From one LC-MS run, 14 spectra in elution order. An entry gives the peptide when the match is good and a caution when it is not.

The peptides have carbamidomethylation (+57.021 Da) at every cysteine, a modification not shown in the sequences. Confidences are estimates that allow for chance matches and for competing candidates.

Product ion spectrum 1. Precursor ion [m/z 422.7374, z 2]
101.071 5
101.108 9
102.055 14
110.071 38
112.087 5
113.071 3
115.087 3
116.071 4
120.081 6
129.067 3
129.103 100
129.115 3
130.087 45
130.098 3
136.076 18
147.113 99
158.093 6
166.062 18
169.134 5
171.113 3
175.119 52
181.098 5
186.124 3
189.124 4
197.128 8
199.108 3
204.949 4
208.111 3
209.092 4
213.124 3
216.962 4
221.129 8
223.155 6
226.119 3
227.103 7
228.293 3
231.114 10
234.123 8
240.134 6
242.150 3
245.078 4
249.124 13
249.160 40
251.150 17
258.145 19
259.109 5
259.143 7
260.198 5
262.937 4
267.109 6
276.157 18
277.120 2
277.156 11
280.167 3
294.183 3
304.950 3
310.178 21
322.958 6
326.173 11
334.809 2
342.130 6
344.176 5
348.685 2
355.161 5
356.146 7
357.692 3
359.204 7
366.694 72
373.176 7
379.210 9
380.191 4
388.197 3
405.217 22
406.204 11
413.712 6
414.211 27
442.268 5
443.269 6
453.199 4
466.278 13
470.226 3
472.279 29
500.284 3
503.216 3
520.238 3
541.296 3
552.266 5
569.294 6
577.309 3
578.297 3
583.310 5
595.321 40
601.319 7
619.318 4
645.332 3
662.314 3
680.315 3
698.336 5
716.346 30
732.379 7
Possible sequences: none found

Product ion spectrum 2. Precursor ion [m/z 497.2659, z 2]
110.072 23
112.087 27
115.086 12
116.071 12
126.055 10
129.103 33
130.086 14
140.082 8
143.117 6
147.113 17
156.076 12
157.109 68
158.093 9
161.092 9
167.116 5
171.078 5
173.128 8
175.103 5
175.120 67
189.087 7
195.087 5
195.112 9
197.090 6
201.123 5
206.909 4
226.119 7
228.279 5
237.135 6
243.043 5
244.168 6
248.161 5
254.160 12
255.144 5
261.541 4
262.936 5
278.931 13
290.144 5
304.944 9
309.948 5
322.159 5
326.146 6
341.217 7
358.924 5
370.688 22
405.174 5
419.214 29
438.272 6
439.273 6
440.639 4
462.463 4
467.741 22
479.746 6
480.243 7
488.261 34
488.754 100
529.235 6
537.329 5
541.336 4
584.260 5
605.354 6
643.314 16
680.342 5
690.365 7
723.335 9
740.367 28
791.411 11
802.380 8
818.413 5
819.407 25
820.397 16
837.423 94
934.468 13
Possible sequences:
1. RPPPNAGER: likely
Fragment matches: immonium R-NH3 = 112.09, y1-H2O = 157.11, y1-NH3 = 158.09, PP-CO internal = 167.12, y1 = 175.12, PP internal = 195.11, b2-NH3 = 237.14, b2 = 254.16, y6++ = 322.16, y7++ = 370.69, y8++ = 419.21, precursor-H2O++ = 488.26, precursor-NH3++ = 488.75, y5-NH3 = 529.24, y6 = 643.31, b7 = 690.37, y7-NH3 = 723.34, y7 = 740.37, a8 = 791.41, b8-NH3 = 802.38, b8 = 819.41, y8-NH3 = 820.40, y8 = 837.42

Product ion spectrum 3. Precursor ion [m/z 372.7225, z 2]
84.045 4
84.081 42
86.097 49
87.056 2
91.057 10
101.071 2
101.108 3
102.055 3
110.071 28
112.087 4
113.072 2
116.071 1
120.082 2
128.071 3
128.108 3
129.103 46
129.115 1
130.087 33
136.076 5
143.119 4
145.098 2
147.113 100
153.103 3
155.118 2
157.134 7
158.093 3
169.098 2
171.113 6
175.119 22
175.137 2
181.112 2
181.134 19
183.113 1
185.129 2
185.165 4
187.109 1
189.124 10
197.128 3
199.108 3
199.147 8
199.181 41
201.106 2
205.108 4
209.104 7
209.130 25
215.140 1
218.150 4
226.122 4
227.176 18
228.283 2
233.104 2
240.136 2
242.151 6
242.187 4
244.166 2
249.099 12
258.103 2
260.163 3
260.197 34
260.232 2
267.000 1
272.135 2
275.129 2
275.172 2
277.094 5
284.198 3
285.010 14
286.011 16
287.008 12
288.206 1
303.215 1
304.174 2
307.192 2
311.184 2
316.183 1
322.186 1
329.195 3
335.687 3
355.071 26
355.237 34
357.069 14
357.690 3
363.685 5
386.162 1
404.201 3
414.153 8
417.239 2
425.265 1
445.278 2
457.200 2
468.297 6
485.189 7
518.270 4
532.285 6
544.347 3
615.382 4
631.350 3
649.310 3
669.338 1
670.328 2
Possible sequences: unidentified

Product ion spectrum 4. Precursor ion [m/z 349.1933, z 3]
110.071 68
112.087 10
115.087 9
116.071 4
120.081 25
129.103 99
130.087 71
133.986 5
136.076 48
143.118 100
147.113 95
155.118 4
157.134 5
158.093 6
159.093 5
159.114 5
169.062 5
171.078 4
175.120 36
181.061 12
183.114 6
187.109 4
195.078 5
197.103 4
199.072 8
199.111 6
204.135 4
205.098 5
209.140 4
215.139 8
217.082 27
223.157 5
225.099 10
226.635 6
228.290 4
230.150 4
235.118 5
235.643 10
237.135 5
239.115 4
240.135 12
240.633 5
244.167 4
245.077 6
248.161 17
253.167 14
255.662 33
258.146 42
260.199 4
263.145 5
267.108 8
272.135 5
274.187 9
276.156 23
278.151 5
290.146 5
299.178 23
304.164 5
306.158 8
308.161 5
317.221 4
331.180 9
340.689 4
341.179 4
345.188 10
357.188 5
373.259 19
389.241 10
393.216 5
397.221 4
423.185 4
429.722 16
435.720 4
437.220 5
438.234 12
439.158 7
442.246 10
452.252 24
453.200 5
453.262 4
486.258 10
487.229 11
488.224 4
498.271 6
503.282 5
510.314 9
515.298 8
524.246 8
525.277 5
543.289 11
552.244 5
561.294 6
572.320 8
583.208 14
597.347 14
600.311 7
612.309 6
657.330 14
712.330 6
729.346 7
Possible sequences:
1. KVEEGGGKGGK: possible
Fragment matches: y1-H2O = 129.10, y1-NH3 = 130.09, y1 = 147.11, y2-NH3 = 187.11, y2 = 204.14, b4-NH3++ = 235.12, b5-H2O++ = 263.15, y8++ = 345.19, b8++ = 393.22, b4 = 486.26, b5-H2O = 525.28, y7-NH3 = 543.29, b6 = 600.31, b7 = 657.33

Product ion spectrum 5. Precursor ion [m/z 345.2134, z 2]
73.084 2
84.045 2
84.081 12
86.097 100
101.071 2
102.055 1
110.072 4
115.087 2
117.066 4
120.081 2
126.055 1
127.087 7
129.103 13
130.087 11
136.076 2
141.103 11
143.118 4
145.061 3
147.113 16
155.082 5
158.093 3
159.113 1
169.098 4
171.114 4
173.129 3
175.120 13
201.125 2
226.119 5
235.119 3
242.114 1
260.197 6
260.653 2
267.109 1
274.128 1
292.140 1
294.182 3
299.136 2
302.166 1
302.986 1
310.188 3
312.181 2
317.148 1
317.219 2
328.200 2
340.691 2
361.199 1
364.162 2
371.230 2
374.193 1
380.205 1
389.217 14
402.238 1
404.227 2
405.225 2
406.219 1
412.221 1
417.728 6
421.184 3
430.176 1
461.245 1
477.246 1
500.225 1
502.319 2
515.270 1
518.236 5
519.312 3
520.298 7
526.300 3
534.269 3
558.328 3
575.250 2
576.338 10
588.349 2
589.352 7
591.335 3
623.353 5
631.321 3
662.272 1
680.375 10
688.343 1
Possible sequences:
1. LGTTGIK: likely
Fragment matches: immonium K-NH3 = 84.08, immonium L/I = 86.10, y1-H2O = 129.10, y1-NH3 = 130.09, a2 = 143.12, y1 = 147.11, b2 = 171.11, y4-NH3++ = 201.13, y2 = 260.20, GTTG internal = 317.15, y3 = 317.22, b5-H2O = 412.22, y5 = 519.31, y6-H2O = 558.33, y6 = 576.34

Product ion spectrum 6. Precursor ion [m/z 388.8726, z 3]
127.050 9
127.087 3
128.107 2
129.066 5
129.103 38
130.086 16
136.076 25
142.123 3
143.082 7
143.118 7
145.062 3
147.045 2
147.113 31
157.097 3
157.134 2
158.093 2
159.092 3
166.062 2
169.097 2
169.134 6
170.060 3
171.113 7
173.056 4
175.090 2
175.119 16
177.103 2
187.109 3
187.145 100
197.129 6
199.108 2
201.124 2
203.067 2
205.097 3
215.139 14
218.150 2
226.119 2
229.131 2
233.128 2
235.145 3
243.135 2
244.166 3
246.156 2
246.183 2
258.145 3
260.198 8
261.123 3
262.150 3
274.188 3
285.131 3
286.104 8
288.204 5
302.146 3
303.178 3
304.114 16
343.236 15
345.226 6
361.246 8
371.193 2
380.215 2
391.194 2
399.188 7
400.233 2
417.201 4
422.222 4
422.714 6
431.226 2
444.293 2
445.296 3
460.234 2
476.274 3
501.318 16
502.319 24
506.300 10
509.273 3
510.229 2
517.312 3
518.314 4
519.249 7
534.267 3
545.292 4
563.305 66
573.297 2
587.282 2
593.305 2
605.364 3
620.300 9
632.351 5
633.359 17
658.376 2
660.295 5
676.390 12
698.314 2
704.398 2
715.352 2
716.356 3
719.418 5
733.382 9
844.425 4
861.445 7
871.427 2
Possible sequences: unknown

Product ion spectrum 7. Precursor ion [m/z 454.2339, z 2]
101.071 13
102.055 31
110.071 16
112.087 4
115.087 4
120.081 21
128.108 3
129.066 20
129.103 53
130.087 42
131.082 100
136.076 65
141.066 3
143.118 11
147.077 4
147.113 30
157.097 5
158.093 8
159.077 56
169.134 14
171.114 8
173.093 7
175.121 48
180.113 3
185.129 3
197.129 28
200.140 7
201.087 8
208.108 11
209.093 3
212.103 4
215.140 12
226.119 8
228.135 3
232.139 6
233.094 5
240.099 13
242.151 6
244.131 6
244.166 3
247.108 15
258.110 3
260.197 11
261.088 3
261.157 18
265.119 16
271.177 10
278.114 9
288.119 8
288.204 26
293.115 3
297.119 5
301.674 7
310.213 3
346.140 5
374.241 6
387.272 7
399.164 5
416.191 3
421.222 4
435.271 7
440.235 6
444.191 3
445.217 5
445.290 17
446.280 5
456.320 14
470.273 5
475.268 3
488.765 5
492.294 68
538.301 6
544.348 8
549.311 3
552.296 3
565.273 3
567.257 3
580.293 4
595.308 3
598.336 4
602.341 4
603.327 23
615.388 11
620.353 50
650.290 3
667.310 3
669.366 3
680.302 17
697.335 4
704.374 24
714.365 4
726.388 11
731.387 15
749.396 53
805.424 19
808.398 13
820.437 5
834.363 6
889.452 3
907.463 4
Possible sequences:
1. SAEQGFLR: confident
Chemical formula: C39H62N12O13
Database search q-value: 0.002
From protein: beta-glucosidase (A0A8R2C7J1)
Fragment matches: immonium Q = 101.07, immonium E = 102.06, immonium R-NH3 = 112.09, immonium F = 120.08, a2 = 131.08, b2-H2O = 141.07, y1-NH3 = 158.09, b2 = 159.08, y1 = 175.12, y2-NH3 = 271.18, b3 = 288.12, y2 = 288.20, y3 = 435.27, y4-NH3 = 475.27, y4 = 492.29, y5-NH3 = 603.33, y5 = 620.35, y6-H2O = 731.39, y6 = 749.40, y7 = 820.44, precursor = 907.46

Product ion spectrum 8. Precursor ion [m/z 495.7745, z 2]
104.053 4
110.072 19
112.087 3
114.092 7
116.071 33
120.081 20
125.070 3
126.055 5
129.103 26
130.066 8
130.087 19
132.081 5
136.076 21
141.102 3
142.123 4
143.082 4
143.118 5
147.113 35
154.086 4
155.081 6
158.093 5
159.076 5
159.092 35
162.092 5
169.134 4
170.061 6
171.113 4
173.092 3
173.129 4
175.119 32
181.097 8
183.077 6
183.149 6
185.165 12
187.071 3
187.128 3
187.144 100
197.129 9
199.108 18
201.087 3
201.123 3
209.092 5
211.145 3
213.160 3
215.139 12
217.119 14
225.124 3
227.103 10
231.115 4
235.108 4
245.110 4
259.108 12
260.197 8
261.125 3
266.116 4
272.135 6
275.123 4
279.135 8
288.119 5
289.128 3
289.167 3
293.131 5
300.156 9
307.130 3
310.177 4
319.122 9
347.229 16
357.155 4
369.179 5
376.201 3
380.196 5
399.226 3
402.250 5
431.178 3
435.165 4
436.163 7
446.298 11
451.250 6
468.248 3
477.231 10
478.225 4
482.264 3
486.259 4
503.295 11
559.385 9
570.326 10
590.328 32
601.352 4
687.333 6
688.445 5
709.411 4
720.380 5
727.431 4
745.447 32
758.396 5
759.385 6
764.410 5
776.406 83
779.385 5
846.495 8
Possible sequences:
1. TIWSTINR: probable
Chemical formula: C44H71N13O13
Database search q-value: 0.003
Fragment matches: immonium R-NH3 = 112.09, y1-NH3 = 158.09, immonium W = 159.09, y1 = 175.12, a2 = 187.14, b2-H2O = 197.13, b2 = 215.14, y2-NH3 = 272.14, y6-NH3++ = 380.20, y3 = 402.25, y4 = 503.30, y5 = 590.33, y6-H2O = 758.40, y6-NH3 = 759.39, y6 = 776.41

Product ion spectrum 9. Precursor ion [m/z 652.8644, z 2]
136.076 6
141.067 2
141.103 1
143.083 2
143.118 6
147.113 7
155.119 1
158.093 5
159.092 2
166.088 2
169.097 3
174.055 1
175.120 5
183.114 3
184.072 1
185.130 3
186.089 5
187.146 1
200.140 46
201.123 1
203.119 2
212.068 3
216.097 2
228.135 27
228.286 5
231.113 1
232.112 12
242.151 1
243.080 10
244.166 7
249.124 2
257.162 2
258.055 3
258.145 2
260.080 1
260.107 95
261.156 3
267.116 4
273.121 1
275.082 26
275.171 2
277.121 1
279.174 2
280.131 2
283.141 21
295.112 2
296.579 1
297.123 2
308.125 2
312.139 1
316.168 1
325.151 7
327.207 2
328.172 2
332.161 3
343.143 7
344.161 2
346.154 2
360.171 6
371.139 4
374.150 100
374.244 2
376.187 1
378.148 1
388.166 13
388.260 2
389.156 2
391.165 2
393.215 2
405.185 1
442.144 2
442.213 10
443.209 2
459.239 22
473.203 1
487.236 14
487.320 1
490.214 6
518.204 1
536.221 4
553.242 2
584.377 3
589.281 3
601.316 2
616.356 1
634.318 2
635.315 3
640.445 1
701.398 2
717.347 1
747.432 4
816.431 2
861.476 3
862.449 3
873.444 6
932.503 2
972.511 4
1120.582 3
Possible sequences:
1. AATNSIYPILNK: possible
Fragment matches: immonium Y = 136.08, b2 = 143.08, y1 = 147.11, y2 = 261.16, y3 = 374.24, y4 = 487.32, y5 = 584.38, y6 = 747.43

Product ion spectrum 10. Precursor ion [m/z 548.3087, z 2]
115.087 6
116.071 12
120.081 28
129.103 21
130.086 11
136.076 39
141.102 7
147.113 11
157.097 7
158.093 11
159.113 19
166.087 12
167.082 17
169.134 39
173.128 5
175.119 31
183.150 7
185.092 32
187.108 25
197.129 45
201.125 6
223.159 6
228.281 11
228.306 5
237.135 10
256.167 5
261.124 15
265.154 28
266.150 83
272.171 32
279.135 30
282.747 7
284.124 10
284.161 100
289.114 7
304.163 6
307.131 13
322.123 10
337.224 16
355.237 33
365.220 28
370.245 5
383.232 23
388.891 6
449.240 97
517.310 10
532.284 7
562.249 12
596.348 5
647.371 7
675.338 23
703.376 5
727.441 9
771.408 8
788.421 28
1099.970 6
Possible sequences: no reliable match

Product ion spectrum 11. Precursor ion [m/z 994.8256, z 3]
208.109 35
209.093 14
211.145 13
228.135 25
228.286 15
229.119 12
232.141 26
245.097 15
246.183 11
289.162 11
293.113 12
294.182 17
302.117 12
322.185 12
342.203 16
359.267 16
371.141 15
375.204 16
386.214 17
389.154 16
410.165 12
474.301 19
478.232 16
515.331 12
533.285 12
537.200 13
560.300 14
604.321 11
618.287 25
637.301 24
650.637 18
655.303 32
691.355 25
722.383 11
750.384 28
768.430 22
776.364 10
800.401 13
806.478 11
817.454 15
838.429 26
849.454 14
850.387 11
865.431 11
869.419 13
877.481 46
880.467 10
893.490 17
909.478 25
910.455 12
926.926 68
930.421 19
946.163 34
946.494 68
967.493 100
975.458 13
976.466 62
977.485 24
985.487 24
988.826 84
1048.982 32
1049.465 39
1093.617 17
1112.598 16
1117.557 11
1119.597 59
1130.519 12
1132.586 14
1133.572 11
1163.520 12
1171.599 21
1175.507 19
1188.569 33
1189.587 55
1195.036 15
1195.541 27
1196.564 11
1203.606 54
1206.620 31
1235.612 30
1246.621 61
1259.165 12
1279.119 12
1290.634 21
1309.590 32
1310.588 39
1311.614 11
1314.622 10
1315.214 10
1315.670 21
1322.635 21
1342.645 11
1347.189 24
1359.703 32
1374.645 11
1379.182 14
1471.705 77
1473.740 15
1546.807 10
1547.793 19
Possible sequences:
1. QPISSPAM[+15.9949]YRPSLNAM[+15.9949]SPLAFSAFPNR: probable
Chemical formula: C132H204N36O39S2
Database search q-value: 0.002
Fragment matches: b2-H2O = 208.11, b2-NH3 = 209.09, y2 = 289.16, y3 = 386.21, y4 = 533.29, y10++ = 560.30, y5 = 604.32, y6 = 691.36, y7 = 838.43, precursor-H2O+++ = 988.83, y10 = 1119.60, b10-NH3 = 1130.52, y11-NH3 = 1189.59, y22-CH4SO++ = 1203.61, y11 = 1206.62, y22++ = 1235.61, y23++ = 1279.12, b24-NH3++ = 1290.63, b12-NH3 = 1314.62, y24++ = 1322.64, y25-CH4SO++ = 1347.19, y25++ = 1379.18

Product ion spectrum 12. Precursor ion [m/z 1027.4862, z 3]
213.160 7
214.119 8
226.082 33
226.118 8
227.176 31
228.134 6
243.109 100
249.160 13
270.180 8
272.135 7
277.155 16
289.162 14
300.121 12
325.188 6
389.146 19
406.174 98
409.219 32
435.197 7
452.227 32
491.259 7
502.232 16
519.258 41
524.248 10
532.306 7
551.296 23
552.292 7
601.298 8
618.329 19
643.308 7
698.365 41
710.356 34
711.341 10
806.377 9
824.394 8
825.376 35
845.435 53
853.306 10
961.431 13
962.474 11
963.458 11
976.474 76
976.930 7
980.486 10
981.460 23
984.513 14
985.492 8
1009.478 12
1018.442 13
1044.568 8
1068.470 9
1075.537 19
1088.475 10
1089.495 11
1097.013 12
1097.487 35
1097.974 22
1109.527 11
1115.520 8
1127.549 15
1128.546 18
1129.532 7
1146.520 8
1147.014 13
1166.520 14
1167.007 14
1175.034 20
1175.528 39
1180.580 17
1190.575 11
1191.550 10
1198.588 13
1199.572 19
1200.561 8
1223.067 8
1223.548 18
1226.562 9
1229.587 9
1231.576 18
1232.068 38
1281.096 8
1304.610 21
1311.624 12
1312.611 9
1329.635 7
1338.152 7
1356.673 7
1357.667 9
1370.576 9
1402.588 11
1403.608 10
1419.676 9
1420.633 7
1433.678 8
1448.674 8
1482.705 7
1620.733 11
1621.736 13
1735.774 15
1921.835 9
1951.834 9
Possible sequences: unassigned

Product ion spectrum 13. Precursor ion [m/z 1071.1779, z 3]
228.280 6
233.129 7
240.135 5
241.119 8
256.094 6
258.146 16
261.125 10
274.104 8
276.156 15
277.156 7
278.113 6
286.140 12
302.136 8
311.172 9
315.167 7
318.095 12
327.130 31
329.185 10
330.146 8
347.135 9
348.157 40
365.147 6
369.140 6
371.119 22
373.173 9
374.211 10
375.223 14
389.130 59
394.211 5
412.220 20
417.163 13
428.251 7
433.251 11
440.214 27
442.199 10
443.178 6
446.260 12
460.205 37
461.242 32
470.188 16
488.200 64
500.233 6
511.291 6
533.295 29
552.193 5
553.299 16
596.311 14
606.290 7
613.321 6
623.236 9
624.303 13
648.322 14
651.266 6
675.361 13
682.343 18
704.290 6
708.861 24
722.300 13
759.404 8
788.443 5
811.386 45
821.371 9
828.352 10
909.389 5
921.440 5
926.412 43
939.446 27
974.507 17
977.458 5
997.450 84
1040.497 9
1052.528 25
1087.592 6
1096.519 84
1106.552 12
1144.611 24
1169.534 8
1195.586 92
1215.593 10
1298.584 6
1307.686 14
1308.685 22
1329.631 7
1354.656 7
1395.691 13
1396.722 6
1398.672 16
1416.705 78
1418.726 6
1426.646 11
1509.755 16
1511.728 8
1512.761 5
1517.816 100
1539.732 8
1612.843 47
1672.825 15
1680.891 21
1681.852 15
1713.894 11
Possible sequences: unassigned

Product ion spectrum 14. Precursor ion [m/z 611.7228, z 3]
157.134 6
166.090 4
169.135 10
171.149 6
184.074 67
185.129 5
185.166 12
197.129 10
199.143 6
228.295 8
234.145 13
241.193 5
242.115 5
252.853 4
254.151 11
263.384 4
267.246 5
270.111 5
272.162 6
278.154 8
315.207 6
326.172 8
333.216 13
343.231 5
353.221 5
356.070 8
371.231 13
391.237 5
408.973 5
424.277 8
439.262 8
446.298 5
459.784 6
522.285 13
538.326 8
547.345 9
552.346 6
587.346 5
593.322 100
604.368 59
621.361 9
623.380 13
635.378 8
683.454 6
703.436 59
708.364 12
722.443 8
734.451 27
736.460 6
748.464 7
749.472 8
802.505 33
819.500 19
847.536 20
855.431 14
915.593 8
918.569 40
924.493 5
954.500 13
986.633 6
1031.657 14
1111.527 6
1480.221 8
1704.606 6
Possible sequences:
1. VPVPVELLAIVVGTLVSK: confident
Chemical formula: C87H153N19O23
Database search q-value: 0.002
Fragment matches: LA-CO internal = 157.13, a2 = 169.14, VV-CO internal = 171.15, LA internal = 185.13, b2 = 197.13, VV internal = 199.14, y2 = 234.15, GTL-H2O internal = 254.15, GTL internal = 272.16, y3-H2O = 315.21, PVE internal = 326.17, y3 = 333.22, VGTL internal = 371.23, y4 = 446.30, y5 = 547.35, y6-NH3 = 587.35, y6 = 604.37, b6 = 621.36, PVELLA internal = 623.38, PVPVEL internal = 635.38, y7 = 703.44, b7 = 734.45, y8 = 802.51, b8 = 847.54, y9 = 915.59, b9 = 918.57, y10 = 986.63, b10 = 1031.66

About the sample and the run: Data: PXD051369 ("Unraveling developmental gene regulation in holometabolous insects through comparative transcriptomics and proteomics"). The sample was taken from Bombyx mori. Sample details: material: whole animal; time: pupa, day 3 post-pupation; stage: pupa. Peptides were generated by digestion with trypsin. Instrument: Orbitrap Exploris 480 (fragmentation by HCD).